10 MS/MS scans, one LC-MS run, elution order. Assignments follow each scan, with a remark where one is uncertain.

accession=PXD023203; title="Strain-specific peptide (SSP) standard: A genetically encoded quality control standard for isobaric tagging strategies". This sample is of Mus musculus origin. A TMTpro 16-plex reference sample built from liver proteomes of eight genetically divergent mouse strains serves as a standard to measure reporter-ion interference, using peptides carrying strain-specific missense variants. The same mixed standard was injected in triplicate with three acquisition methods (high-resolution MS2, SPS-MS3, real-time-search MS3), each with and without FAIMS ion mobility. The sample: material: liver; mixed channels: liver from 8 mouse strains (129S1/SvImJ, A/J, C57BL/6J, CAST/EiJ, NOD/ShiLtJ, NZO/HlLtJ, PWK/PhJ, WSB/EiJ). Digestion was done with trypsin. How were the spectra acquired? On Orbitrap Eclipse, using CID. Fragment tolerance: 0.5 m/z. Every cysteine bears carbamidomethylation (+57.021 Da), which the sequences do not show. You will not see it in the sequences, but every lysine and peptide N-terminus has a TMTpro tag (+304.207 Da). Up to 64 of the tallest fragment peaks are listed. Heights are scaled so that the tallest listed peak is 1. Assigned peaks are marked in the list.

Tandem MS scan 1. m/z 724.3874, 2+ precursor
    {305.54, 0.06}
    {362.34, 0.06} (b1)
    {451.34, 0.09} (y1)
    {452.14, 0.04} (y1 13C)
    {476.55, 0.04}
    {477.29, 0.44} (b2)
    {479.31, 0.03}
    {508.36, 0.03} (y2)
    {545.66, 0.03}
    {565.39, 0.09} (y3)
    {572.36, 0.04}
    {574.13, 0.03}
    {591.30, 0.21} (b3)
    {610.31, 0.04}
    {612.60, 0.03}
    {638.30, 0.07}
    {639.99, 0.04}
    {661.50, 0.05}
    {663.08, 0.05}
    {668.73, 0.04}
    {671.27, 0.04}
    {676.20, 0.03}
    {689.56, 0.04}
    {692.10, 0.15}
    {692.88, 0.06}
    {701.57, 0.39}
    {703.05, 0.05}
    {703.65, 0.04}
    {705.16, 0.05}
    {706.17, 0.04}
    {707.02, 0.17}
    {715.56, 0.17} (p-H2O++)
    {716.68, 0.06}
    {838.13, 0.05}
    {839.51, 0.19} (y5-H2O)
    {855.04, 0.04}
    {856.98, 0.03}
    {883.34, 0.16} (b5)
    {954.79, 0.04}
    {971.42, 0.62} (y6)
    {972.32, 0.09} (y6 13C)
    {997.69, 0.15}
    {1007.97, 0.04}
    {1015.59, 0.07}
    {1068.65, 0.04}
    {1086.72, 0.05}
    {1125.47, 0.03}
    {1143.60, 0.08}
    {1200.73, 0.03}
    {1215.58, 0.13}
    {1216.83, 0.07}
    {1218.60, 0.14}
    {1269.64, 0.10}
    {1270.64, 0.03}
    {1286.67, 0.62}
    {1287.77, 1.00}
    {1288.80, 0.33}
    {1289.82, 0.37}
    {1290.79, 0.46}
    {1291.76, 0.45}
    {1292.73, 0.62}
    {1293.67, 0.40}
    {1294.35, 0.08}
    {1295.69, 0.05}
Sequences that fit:
1. GDNT[+27.9949]YGGK (prob. 80%)
Observed mass: 1446.760 Da

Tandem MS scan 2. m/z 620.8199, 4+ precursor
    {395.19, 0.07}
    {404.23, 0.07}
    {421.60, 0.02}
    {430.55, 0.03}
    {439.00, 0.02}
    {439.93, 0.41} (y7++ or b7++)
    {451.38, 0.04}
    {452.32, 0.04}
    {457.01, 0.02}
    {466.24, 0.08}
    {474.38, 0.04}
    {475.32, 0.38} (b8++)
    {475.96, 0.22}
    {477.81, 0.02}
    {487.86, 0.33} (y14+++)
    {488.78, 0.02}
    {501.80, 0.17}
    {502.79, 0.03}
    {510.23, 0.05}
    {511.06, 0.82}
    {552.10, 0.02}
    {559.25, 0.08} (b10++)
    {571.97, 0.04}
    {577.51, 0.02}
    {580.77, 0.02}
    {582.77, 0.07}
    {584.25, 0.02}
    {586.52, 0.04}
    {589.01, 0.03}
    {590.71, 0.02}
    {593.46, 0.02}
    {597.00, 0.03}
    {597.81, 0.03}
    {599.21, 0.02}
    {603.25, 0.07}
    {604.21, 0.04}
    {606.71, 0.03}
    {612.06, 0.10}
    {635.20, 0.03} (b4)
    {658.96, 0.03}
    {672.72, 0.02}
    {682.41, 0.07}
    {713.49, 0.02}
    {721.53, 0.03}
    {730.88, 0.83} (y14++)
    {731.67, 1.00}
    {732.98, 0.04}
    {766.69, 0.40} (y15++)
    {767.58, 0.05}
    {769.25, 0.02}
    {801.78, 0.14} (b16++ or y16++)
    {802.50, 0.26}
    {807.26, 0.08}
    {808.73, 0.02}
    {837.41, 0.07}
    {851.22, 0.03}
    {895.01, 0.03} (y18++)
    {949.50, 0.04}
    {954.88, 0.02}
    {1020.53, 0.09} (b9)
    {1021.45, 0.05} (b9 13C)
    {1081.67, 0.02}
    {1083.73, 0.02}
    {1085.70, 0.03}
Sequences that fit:
1. DGTGGDAAAPGAAGTQAELPHRR (prob. 99%)
Bonds covered: 5 of 22
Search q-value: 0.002
Observed mass: 2479.250 Da
Cleavage: one end was not made by the enzyme

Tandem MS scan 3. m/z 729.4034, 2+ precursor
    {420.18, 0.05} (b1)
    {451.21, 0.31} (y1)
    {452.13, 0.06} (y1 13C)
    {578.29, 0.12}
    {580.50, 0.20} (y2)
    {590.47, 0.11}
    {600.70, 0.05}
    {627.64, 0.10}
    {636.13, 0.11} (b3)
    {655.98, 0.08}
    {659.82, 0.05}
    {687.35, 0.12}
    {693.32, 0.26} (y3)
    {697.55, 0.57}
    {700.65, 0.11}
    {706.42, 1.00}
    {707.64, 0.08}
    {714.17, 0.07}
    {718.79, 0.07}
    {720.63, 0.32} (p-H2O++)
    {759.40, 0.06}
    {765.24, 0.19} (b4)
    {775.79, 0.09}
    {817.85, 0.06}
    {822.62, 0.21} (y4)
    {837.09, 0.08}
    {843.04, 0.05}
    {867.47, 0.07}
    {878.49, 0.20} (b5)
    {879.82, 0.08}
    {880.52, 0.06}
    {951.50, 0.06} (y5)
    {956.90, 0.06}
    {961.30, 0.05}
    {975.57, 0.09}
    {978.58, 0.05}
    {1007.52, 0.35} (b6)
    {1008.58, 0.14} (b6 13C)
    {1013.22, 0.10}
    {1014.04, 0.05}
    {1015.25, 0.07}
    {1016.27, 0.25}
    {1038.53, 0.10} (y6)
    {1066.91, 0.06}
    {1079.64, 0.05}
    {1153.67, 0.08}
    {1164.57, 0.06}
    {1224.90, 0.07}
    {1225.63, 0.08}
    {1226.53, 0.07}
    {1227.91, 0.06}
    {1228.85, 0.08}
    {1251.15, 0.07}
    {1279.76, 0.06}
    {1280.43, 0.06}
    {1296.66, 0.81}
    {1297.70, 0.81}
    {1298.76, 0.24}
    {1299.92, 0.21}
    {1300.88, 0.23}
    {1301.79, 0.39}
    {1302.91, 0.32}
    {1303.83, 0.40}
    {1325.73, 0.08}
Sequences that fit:
1. S[+27.9949]SEEIEK (prob. 85%)
Bonds covered: 6 of 6
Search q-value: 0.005
Observed mass: 1456.792 Da

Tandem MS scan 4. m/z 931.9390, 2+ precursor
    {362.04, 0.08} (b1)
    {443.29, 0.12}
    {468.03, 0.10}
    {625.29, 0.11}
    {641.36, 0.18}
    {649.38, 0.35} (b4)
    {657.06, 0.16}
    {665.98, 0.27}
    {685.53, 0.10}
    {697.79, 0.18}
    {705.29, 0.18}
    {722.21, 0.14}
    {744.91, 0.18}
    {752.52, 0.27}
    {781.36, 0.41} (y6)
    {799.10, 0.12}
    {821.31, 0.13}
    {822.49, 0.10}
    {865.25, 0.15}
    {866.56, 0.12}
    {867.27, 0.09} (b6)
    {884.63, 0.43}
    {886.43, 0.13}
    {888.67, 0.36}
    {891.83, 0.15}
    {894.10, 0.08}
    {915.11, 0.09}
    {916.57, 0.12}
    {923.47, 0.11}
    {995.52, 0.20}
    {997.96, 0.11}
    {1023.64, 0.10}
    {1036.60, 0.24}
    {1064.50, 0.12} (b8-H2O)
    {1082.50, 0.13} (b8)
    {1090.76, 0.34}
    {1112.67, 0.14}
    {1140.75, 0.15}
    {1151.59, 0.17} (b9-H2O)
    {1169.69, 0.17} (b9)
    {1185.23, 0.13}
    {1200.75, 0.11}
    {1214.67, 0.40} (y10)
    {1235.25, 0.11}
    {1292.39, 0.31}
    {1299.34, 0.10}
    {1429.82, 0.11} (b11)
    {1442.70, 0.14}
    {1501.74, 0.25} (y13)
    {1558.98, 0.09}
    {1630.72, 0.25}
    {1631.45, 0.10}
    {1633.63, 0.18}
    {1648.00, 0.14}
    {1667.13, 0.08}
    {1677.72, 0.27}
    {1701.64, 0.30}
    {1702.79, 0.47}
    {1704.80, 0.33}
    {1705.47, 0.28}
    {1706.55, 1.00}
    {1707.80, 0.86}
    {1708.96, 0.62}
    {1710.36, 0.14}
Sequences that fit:
1. GGTESMSQSPYCVR (prob. 70%)
Observed mass: 1861.863 Da

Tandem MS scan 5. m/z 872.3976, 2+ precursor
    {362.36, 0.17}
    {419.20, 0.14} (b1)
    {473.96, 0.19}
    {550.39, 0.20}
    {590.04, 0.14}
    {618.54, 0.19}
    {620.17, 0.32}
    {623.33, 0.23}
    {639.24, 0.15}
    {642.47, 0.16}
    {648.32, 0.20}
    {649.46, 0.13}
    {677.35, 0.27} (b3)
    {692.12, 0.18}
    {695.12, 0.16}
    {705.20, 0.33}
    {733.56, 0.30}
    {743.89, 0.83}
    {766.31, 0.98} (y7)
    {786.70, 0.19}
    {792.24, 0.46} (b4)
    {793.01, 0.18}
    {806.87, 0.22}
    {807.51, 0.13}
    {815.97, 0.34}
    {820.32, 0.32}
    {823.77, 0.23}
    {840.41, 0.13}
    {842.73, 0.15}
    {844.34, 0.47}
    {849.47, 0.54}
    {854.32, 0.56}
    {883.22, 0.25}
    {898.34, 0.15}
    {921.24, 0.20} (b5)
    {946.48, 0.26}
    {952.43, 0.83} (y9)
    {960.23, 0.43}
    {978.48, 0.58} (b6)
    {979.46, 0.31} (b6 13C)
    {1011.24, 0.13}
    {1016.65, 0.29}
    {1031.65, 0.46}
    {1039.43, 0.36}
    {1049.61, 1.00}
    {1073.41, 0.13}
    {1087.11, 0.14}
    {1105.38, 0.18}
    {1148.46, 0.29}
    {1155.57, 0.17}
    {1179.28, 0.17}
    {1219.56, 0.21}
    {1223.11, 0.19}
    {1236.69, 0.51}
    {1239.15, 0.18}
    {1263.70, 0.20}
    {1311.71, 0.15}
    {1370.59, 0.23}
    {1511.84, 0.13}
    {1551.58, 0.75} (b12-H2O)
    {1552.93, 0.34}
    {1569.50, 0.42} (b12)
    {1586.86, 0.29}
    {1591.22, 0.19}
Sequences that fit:
1. NEEDEGHS[-18.0106]NSSPR (prob. 30%)
2. NEEDEGHSNS[-18.0106]SPR (prob. 25%)
3. NEEDEGHSNSS[-18.0106]PR (prob. 25%)
The fragments leave the site open.
Observed mass: 1742.781 Da

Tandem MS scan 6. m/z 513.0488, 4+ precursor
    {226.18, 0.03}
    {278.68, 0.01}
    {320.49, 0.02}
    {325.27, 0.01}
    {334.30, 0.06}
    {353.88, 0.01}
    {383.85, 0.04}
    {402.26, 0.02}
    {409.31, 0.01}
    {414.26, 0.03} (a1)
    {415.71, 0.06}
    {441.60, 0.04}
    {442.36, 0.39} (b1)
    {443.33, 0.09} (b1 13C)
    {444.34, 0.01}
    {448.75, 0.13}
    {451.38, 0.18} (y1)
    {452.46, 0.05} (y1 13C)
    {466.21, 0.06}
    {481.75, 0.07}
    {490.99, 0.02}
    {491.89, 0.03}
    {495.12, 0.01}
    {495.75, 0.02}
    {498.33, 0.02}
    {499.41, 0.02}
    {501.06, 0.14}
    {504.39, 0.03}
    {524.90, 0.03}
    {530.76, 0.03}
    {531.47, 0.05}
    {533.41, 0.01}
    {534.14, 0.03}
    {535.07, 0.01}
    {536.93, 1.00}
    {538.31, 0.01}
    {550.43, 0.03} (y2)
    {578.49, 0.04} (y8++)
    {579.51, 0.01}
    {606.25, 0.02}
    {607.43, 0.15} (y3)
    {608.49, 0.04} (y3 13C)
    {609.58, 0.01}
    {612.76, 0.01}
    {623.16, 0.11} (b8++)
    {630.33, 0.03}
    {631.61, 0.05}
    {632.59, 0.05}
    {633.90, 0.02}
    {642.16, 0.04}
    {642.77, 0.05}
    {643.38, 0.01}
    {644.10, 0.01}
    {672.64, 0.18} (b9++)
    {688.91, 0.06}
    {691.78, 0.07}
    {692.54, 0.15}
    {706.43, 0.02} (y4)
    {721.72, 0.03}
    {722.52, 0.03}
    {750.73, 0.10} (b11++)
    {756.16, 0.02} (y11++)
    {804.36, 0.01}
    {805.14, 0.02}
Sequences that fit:
1. HPQVQEAQVVGVK with a sodium ion in place of a proton (+21.982 Da) (unlocalised) (prob. 90%)
Observed mass: 2048.166 Da

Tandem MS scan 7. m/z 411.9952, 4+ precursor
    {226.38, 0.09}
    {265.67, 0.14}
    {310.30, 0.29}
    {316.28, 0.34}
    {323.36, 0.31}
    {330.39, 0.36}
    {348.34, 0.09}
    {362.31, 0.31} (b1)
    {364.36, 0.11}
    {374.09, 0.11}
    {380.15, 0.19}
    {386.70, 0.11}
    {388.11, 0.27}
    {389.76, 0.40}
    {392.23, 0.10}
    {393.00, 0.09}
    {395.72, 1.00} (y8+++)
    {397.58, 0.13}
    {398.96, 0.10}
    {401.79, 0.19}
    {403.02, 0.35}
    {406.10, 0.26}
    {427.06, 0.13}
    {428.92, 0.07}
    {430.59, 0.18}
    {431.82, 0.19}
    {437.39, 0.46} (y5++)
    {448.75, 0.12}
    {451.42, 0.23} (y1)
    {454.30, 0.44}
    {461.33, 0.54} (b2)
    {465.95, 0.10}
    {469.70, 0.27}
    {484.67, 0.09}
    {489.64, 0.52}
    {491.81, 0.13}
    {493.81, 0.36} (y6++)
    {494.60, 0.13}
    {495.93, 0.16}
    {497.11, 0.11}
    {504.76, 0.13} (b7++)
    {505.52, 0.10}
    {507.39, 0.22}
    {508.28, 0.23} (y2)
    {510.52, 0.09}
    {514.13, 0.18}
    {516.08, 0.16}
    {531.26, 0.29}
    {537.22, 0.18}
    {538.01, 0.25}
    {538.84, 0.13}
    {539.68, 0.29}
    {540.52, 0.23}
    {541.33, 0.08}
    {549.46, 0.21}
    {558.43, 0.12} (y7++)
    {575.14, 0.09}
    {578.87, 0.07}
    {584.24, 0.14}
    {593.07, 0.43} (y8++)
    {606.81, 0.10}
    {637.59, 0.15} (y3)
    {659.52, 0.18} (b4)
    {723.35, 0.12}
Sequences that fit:
1. GVS[-18.0106]EIVHEGK (prob. 70%)
2. GVSE[-18.0106]IVHEGK (prob. 15%)
The fragments leave the site open.
Observed mass: 1643.952 Da

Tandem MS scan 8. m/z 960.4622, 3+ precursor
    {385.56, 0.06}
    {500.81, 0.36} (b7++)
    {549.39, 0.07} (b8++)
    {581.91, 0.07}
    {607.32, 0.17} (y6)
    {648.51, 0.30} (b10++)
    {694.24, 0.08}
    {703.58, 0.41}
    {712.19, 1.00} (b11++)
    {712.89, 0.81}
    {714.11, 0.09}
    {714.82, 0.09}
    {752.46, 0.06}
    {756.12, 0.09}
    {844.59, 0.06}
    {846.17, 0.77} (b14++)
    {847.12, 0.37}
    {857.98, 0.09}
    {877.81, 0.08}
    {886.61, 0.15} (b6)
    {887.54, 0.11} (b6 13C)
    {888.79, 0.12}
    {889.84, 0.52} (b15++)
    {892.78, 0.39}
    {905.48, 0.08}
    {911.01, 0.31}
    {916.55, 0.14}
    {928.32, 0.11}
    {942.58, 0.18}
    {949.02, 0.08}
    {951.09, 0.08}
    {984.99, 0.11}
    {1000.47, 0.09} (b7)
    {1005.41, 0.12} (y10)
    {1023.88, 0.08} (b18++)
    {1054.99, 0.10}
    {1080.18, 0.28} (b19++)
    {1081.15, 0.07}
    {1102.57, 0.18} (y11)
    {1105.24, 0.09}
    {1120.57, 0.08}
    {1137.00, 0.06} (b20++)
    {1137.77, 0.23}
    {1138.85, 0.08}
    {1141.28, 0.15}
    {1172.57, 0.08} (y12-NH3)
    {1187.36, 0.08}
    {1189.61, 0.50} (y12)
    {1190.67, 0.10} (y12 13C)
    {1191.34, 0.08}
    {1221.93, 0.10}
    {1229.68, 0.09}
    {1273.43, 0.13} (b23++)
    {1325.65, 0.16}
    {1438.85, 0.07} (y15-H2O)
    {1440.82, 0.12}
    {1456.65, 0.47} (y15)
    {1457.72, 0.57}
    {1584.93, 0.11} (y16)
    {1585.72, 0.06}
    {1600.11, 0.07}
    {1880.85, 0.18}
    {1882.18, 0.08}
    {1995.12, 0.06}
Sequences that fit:
1. GTHN[+0.9840]GNNPPTQPGLSPNGLNSGQMAN (prob. 70%)
2. GTHNGN[+0.9840]NPPTQPGLSPNGLNSGQMAN (prob. 15%)
The fragments leave the site open.
Observed mass: 2878.365 Da

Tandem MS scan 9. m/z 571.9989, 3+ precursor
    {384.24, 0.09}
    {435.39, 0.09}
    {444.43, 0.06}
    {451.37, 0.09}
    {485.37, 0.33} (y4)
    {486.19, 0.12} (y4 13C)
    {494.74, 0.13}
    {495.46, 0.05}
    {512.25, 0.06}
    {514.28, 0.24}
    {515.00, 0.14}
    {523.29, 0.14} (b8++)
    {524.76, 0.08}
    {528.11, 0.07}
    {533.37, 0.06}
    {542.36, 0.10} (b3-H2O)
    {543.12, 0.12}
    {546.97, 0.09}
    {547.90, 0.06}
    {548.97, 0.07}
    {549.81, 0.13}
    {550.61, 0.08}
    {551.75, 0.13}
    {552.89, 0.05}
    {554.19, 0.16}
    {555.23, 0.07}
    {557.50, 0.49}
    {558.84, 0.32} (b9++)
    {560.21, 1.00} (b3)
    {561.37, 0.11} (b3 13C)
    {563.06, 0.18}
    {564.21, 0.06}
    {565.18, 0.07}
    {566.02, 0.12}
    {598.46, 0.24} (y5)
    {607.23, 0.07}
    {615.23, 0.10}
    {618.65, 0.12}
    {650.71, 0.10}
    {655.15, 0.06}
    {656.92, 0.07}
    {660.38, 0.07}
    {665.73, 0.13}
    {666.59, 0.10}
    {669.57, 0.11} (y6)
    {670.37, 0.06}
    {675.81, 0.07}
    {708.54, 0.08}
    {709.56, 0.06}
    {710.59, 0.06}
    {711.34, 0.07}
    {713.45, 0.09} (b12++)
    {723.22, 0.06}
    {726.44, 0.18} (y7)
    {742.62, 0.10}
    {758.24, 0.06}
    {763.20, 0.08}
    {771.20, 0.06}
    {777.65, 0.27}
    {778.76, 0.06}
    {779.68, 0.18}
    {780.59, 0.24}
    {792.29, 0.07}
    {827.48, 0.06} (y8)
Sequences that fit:
1. VGVPTETGALT[-18.0106]LNR (prob. 80%)
Observed mass: 1712.975 Da

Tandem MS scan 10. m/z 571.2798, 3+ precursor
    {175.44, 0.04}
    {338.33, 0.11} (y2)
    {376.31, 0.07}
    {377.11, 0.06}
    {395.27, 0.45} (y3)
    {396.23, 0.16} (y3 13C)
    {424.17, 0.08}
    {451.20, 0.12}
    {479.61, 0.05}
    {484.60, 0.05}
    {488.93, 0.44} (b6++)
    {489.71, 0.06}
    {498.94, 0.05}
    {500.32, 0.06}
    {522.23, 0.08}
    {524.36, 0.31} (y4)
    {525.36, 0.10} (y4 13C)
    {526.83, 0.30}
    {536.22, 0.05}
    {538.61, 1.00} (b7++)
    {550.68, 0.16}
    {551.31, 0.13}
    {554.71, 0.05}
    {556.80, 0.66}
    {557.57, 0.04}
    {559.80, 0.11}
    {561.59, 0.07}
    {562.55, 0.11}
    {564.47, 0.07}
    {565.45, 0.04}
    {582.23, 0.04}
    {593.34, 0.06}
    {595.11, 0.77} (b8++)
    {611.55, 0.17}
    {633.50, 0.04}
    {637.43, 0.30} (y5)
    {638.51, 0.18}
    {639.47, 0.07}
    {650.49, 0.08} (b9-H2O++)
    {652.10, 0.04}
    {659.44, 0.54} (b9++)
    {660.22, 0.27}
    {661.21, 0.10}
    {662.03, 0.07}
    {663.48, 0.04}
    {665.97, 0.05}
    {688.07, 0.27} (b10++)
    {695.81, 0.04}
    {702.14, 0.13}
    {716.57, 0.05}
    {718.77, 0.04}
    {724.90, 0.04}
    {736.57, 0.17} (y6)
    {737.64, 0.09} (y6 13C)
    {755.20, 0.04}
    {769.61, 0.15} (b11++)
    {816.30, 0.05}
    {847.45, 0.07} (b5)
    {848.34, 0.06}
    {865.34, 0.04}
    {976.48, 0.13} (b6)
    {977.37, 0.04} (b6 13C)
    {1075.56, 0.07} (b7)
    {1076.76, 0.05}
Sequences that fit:
1. D[-18.0106]DGSWEVIEGYR (prob. 30%)
2. DD[-18.0106]GSWEVIEGYR (prob. 30%)
3. DDGS[-18.0106]WEVIEGYR (prob. 20%)
4. DDGSWE[-18.0106]VIEGYR (prob. 5%)
The fragments leave the site open.
Observed mass: 1710.818 Da